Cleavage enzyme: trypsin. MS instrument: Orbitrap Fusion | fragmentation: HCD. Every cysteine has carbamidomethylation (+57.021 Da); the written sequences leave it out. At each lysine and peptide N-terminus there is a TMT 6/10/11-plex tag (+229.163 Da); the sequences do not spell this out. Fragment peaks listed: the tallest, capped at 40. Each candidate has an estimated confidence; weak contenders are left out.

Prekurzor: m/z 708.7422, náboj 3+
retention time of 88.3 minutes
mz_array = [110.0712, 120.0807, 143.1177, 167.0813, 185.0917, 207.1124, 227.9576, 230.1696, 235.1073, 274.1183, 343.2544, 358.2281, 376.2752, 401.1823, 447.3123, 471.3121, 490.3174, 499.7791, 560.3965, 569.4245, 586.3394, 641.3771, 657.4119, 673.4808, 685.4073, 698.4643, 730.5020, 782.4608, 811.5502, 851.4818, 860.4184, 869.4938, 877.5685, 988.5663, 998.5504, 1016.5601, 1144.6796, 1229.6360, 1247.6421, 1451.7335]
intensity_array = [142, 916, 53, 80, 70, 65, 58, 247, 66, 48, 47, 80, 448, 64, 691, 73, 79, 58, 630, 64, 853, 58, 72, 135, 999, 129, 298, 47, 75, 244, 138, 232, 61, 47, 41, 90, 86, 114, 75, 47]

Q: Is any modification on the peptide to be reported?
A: None to report.

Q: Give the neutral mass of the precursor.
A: 2123.205 Da. Working: subtract the proton mass 1.00728 from the m/z, then multiply by 3.

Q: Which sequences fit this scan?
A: QIDVPSFSGSFGILAK 99%

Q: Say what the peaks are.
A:
* 685.41 = b4
* 120.08 = F immonium
* 586.34 = b3
* 447.31 = y2
* 560.40 = y3
* 376.28 = y1
* 730.50 = y5
* 230.17 = cleaved tag
* 851.48 = b6-18
* 869.49 = b6
* 673.48 = y4
* 1229.64 = b10-18
* 1016.56 = b7
* 167.08 = int. PS-18
* 358.23 = b1
* 1247.64 = b10
* 471.31 = b2
* 657.41 = a4
* 185.09 = int. PS
* 235.11 = int. SF
* 207.11 = int. SF-28
* 877.57 = y6
* 782.46 = b5
* 988.57 = a7
* 1451.73 = b12
* 998.55 = b7-18

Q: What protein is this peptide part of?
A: ATP synthase F(1) complex subunit delta, mitochondrial (ATPsyndelta, Q9W2X6), residues 46 to 61.

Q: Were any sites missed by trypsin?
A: Missed cleavages: none.

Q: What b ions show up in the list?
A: b1, b2, b3, b4, b5, b6, b7, b10 and b12.

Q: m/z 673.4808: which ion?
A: The peak at m/z 673.4808 is assigned to y4, which represents the last 4 residues (ILAK), charge 1+.